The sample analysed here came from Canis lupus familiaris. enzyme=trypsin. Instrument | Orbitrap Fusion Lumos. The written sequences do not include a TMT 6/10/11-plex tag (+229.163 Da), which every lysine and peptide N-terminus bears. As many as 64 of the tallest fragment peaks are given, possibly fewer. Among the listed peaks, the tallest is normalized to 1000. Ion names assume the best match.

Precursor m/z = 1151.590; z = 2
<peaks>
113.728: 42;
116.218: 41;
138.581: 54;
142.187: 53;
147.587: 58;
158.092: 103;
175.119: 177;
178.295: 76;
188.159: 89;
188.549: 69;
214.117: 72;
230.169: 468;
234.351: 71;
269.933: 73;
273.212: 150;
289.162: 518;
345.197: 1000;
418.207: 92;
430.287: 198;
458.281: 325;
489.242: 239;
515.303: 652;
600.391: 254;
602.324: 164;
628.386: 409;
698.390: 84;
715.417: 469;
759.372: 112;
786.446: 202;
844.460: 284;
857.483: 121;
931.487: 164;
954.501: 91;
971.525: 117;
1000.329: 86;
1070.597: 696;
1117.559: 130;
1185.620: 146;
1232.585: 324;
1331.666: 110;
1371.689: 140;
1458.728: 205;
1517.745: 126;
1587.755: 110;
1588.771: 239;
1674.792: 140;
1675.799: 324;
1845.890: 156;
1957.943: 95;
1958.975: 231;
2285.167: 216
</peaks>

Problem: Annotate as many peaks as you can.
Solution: 158.092 -> y1-NH3 | 175.119 -> y1 | 214.117 -> internal-VN | 230.169 -> intact tag | 289.162 -> y3 | 345.197 -> b1 | 418.207 -> y4 | 430.287 -> a2 | 458.281 -> b2 | 489.242 -> y5 | 515.303 -> b3 | 600.391 -> a4 | 602.324 -> y6 | 628.386 -> b4 | 715.417 -> b5 | 786.446 -> y8 | 844.460 -> b6 | 857.483 -> y9 | 931.487 -> b7 | 954.501 -> y10-NH3 | 971.525 -> y10 | 1070.597 -> y11 | 1117.559 -> b9 | 1185.620 -> y12 | 1232.585 -> b10 | 1371.689 -> y14 | 1458.728 -> y15 | 1587.755 -> b14 | 1674.792 -> y17

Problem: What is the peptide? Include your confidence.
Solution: DLGLSESGEDVNAAILAEGGR (0.99)

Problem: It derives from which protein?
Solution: Protein disulfide-isomerase A4 (PDIA4, A0A8I3RYV6), residues 455 to 475; number of other genes with the same peptide: 4.

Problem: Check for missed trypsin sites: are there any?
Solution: No missed cleavages.

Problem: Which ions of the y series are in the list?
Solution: y1, y3, y4, y5, y6, y8, y9, y10, y11, y12, y14, y15 and y17.